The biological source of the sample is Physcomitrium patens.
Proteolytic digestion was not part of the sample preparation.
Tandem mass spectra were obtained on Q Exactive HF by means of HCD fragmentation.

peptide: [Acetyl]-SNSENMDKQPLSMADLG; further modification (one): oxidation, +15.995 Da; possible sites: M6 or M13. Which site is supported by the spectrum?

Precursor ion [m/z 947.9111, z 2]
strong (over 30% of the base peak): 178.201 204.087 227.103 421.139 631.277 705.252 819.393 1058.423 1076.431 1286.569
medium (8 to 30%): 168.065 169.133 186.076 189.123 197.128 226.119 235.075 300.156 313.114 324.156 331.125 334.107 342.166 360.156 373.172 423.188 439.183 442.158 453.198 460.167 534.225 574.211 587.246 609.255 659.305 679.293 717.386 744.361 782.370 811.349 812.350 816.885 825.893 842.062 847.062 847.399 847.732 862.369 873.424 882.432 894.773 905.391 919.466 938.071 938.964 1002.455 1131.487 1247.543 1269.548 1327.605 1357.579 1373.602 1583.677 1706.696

The site turns out to be M13: [Acetyl]-SNSENMDKQPLSM[Oxidation]ADLG. ion(s): y8 at 819.393, b9 at 1076.431 and b11 at 1286.569 | fits: M13 | does not fit: M6.

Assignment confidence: near certain
Peak identities: 189.123 y2; 300.156 internal-ADL; 313.114 b3-H2O; 331.125 b3; 334.107 internal-M[Oxidation]AD; 421.139 internal-SM[Oxidation]AD; 442.158 b4-H2O; 460.167 b4; 574.211 b5; 587.246 b10^2; 609.255 y6; 631.277 internal-PLSM[Oxidation]AD; 705.252 b6; 819.393 y8; 1058.423 b9-H2O; 1076.431 b9; 1269.548 b11-NH3; 1286.569 b11; 1373.602 b12; 1706.696 b15